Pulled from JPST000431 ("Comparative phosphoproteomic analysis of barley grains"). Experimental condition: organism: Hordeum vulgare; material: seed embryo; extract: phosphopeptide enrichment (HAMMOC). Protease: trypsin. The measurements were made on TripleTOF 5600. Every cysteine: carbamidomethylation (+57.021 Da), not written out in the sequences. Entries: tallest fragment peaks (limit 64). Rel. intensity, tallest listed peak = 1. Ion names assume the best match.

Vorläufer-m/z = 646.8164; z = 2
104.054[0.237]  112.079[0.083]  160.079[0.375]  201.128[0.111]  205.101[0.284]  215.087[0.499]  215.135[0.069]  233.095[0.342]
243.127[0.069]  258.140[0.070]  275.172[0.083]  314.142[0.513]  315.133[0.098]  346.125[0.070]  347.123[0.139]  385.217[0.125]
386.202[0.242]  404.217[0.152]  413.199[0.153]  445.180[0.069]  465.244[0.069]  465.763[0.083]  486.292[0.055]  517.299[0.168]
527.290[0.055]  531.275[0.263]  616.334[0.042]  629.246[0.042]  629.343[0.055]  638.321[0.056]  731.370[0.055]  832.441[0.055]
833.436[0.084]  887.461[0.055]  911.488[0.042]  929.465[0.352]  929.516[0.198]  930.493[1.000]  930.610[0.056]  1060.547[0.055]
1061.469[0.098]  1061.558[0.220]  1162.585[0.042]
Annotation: 275.172 = y2 +QK | 404.217 = y3 +E | 517.299 = y4 +I | 832.441 = y7 +TDV | 465.244 = y8^2 +P | 1060.547 = y9 +M | 233.095 = b2 +MT | 258.140 = y2-17 | 386.202 = y3-18 | 911.488 = y8-18 | 215.087 = b2-18 | 346.125 = b3-18 | 205.101 = a2 | 445.180 = internal MPTD | 104.054 = Imm-M
Proposed peptide: MTMPTDVIEQK - near certain
Modified residues: none | Chemical formula: C54H93N13O19S2 | Share of listed intensity explained: 35% | Bond coverage: 6 of 10 | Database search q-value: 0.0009 | Measured neutral mass: 1291.618 Da | Order not shown by the fragments: M1-T2, T5-V7, Q10-K11